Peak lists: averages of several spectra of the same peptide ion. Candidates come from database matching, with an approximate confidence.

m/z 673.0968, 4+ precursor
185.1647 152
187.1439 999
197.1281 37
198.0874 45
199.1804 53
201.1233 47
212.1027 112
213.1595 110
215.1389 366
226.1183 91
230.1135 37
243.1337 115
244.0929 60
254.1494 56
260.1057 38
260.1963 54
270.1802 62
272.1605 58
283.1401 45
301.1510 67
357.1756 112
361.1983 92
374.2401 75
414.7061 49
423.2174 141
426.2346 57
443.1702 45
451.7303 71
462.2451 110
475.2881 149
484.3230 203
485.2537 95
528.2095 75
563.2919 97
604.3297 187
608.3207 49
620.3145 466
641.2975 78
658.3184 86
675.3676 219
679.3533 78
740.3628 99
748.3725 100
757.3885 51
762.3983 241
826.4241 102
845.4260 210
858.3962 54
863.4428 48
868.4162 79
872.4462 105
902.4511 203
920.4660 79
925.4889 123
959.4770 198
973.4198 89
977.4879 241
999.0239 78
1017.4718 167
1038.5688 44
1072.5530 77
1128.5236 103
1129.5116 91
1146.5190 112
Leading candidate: TLGTAAC[Carbamidomethyl]PPYHIAFVIGGTSAETNLK
Estimated confidence: 90%
Runners-up: nothing close
Modified residues: carbamidomethylation on C7 | Chemical formula: C120H189N31O37S | Backbone bonds with an ion: 11 of 25
Annotation:
185.1647 152 int(VI-CO)
187.1439 999 a2
197.1281 37 b2-H2O
198.0874 45 n/a
199.1804 53 n/a
201.1233 47 n/a
212.1027 112 int(GTA-H2O)
213.1595 110 int(VI)
215.1389 366 b2
226.1183 91 n/a
230.1135 37 int(GTA)
243.1337 115 n/a
244.0929 60 n/a
254.1494 56 b3-H2O
260.1057 38 n/a
260.1963 54 y2
270.1802 62 int(VIG)
272.1605 58 b3
283.1401 45 n/a
301.1510 67 int(GTAA)
357.1756 112 n/a
361.1983 92 n/a
374.2401 75 y3
414.7061 49 n/a
423.2174 141 y8-H2O++
426.2346 57 b5-H2O
443.1702 45 n/a
451.7303 71 y9-H2O++
462.2451 110 n/a
475.2881 149 y4
484.3230 203 n/a
485.2537 95 int(YHIA)
528.2095 75 n/a
563.2919 97 n/a
604.3297 187 y5
608.3207 49 int(PPYHI)
620.3145 466 n/a
641.2975 78 n/a
658.3184 86 n/a
675.3676 219 y6
679.3533 78 int(PPYHIA)
740.3628 99 n/a
748.3725 100 n/a
757.3885 51 n/a
762.3983 241 y7
826.4241 102 n/a
845.4260 210 n/a
858.3962 54 n/a
863.4428 48 y8
868.4162 79 n/a
872.4462 105 n/a
902.4511 203 y9-H2O
920.4660 79 y9
925.4889 123 n/a
959.4770 198 n/a
973.4198 89 n/a
977.4879 241 y10
999.0239 78 n/a
1017.4718 167 n/a
1038.5688 44 n/a
1072.5530 77 y11-H2O
1128.5236 103 n/a
1129.5116 91 n/a
1146.5190 112 n/a

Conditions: Origin (species): Escherichia coli. Fragmented by HCD.